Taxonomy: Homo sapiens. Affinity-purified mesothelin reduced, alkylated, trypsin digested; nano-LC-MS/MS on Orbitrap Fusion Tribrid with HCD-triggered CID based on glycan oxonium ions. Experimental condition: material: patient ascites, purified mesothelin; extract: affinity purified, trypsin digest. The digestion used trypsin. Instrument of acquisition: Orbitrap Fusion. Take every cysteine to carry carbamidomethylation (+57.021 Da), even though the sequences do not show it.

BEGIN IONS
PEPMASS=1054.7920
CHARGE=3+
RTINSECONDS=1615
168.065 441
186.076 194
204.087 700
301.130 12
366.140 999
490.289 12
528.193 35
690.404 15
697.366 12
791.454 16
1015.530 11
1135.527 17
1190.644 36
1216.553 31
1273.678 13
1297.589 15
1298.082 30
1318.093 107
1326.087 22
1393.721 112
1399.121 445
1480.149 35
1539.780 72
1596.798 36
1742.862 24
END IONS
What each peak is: 490.289: y4, 690.404: y6 +SL, 791.454: y7 +T, 301.130: b2 +WN, 168.065: HexNAc-2H2O oxonium, 186.076: HexNAc-H2O oxonium, 204.087: HexNAc oxonium, 366.140: HexHexNAc oxonium, 528.193: Hex2HexNAc oxonium, 697.366: Y1++, 1190.644: Y0, 1393.721: Y1, 1539.780: Y1+Fuc, 1596.798: Y2, 1742.862: Y2+Fuc
Candidate peptides:
1) WN(+1971.72)VTSLETLK [fairly confident, 90%]
Chemical formula: C130H212N18O71 | Theoretical neutral mass: 3161.3532 Da | Mass error: +0.3 ppm | Intensity explained: 79% | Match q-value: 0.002 | Organism: Homo sapiens | Neutral mass: 3161.354 Da